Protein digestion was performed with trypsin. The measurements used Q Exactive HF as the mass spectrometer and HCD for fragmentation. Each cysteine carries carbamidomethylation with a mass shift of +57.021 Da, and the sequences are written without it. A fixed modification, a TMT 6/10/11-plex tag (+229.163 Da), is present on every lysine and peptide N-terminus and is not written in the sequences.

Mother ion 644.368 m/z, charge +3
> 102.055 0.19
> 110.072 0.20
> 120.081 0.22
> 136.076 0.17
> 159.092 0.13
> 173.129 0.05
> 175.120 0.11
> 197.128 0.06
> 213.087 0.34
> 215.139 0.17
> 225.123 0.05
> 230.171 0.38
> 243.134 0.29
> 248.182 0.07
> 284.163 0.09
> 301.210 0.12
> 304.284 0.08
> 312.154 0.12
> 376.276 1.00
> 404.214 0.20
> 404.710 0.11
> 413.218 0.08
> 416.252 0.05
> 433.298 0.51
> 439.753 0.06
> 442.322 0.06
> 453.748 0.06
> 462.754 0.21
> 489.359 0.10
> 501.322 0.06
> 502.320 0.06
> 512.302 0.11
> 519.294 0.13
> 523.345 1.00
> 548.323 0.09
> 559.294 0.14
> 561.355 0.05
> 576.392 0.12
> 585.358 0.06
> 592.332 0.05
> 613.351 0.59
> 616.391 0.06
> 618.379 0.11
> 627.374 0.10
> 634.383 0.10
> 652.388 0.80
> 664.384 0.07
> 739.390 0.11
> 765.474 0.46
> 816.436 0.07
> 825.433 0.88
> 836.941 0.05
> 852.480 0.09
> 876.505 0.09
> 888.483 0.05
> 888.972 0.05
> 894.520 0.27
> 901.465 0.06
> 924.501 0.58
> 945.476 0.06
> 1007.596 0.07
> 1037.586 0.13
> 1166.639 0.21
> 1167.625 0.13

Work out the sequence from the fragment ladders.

The precursor at m/z 644.368, charge 3+, has a neutral mass of 1930.082 Da.

y ladder (C-terminus first), start = water + proton (19.018):
y1 376.276: +357.258 = K(+229.16)
y2 523.345: +147.069 = F
y3 652.388: +129.043 = E
y4 765.474: +113.086 = L/I
y5 894.520: +129.046 = E
y6 1007.596: +113.076 = L/I
What remains between the final y ion and the whole peptide (MH+)? 923.49 = a stretch that the mass alone does not identify

Series: b; read from: N-terminus; start: a proton (1.007):
b1 301.210: +300.203 = A with the terminal +229.16
b3 512.302: +211.092 = a gap that fits N + P (order open)
b4 613.351: +101.049 = T
b6 825.433: +212.082 = a gap that fits D + P (order open)
b7 924.501: +99.068 = V
b8 1037.586: +113.085 = L/I
b9 1166.639: +129.053 = E

Result: A{211.092}T{212.082}VLELEFK, incomplete where a mass is shown. I and L are not distinguished.

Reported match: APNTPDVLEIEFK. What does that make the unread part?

Gap 211.092 -> PN (211.096)
Gap 212.082 -> PD (212.080)
Peptide mass: 1930.082 Da (calculated).

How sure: 99%
Ion assignments: y(1) (376.276), y(2) (523.345), b(6) (825.433), y(3) (652.388), b(4) (613.351), b(7) (924.501), y(4) (765.474), cleaved tag (230.171), internal PD (213.087), internal LE (243.134), y(5) (894.520), imm(F) (120.081), b(9) (1166.639), imm(E) (102.055), internal LE-28 (215.139), b(8) (1037.586), internal PDV (312.154), b(1) (301.210), b(3) (512.302), y(3)-18 (634.383), y(5)-18 (876.505), y(6) (1007.596), a(4) (585.358), internal LE-18 (225.123)